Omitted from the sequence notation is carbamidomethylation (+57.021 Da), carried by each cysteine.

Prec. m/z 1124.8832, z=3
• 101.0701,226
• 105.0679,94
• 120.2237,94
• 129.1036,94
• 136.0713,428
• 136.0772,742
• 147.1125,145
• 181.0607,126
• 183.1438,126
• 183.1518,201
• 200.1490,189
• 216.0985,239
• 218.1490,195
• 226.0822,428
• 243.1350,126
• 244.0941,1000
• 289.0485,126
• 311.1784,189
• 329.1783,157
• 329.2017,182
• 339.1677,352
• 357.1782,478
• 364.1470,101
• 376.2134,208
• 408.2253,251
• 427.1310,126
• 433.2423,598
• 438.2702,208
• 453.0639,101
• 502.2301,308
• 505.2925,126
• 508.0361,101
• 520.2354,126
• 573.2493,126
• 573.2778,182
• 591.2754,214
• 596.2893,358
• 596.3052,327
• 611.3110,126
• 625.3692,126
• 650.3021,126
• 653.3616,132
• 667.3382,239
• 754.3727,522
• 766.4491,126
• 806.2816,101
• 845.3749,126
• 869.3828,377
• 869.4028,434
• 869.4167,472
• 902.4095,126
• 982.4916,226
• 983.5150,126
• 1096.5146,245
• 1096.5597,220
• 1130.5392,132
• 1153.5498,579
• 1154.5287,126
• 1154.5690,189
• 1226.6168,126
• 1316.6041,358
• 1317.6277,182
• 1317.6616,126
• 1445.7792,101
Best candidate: ENLYASQGGPIILSQIENEYGNIDSAYGSAAK [near certain]
Formula: C147H226N38O53
Error: +3.6 ppm
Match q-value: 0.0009
Measured neutral mass: 3371.628 Da
Order not fixed by the main ion series: E1-N2, S6-I11, I12-E19, S29-A30
Annotated peaks: 244.0941 [b2+] | 136.0772 [Y immonium] | 433.2423 [y5+] | 1153.5498 [y12+] | 754.3727 [y8+] | 357.1782 [b3+] | 869.4028 [y9+] | 226.0822 [b2-H2O+] | 1316.6041 [y13+] | 339.1677 [b3-H2O+] | 596.3052 [y6+] | 502.2301 [b4-H2O+] | 1096.5146 [y11+] | 216.0985 [a2+] | 667.3382 [y7+] | 101.0701 [Q immonium] | 982.4916 [y10+] | 591.2754 [b5+] | 376.2134 [y4+] | 218.1490 [y2+] | 1154.5690 [y12+ isotope] | 573.2778 [b5-H2O+] | 1317.6277 [y13+ isotope] | 329.1783 [a3+] | 147.1125 [y1+] | 1130.5392 [b11+] | 243.1350 [int(IE)] | 520.2354 [b4+] | 650.3021 [y7-NH3+] | 845.3749 [b8-H2O+] | 902.4095 [b9-H2O+] | 1226.6168 [b12-NH3+] | 129.1036 [y1-H2O+]

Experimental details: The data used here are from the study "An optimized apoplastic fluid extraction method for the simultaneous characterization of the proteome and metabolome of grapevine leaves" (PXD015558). The sample was obtained from Vitis vinifera. The study optimises a vacuum-infiltration-centrifugation method to extract apoplastic fluid from grapevine leaves for simultaneous proteome and metabolome profiling. Two cultivars, Trincadeira and Regent, were sampled from clonal plants. Proteins were fractionated by 1D gel and digested in-gel. Enzyme used for proteolysis: trypsin. Instrument | TripleTOF 6600.